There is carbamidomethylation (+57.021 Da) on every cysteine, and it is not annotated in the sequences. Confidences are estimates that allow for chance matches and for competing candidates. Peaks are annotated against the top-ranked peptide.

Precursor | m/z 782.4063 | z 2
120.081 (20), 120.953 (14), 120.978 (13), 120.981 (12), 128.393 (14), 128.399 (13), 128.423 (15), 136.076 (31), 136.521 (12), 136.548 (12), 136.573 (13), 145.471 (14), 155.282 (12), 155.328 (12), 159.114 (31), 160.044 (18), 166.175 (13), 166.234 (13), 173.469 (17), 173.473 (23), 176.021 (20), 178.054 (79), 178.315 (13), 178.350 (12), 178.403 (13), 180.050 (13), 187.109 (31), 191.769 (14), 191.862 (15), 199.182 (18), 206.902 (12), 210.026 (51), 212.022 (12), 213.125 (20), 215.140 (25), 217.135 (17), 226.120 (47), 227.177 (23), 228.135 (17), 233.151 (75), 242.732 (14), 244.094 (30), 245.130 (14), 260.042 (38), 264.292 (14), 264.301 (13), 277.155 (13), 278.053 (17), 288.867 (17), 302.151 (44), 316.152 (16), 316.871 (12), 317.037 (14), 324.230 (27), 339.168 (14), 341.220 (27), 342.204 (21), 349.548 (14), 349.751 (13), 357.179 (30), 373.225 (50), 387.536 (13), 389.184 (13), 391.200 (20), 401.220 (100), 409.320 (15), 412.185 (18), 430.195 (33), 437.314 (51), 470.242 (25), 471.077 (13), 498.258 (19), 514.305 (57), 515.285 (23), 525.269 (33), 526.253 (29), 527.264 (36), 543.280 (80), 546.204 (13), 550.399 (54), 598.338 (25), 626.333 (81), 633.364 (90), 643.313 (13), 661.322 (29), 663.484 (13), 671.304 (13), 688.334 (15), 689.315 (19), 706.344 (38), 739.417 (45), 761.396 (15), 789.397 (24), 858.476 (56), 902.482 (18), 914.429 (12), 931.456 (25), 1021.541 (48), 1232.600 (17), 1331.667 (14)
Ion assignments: [(233.151, "y2 +IT"), (633.364, "y6"), (858.476, "y8 +PQ"), (1021.541, "y9 +Y"), (187.109, "b2 +SV"), (316.152, "b3 +E"), (430.195, "b4 +N"), (543.280, "b5 +L"), (706.344, "b6 +Y"), (931.456, "b8 +PQ"), (1232.600, "b11 +PFG"), (1331.667, "b12 +V"), (215.140, "y2-H2O"), (412.185, "b4-H2O"), (525.269, "b5-H2O"), (526.253, "b5-NH3"), (688.334, "b6-H2O"), (689.315, "b6-NH3"), (914.429, "b8-NH3"), (159.114, "a2"), (515.285, "a5"), (302.151, "int. PFG"), (339.168, "int. ENL-H2O"), (357.179, "int. ENL"), (389.184, "int. YPQ"), (391.200, "int. NLY"), (401.220, "int. PFGV"), (470.242, "int. PQPF"), (514.305, "int. PFGVI"), (527.264, "int. PQPFG"), (626.333, "int. PQPFGV"), (120.081, "F immonium"), (136.076, "Y immonium")]
Proposed sequence: SVENLYPQPFGVIT
Chance of being right: 0.99
Alternatives: none close
PTMs: none
Calculated monoisotopic mass: 1562.7981 Da
Mass error: -0.0 ppm
Explained intensity: 47%
Cleavages seen: 8 of 13
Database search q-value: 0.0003
Protein: Glutamate synthase (NADPH) large chain (KsCSTR_24380, Q1Q3W5)
Protein positions: 49-62
Taxon: Kuenenia stuttgartiensis
Peptide ends: one end was not made by the enzyme

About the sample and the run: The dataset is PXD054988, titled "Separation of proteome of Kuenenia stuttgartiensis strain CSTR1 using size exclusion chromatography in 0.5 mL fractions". Biological source: Candidatus Kuenenia stuttgartensis. Sample conditions: run type: fraction series; strain: CSTR1; material: cell extract; extract: size exclusion fraction F3 (0.5 mL); fraction: F3. Digestion: trypsin. For these measurements the instrument was Orbitrap Fusion and fragmentation was done by HCD.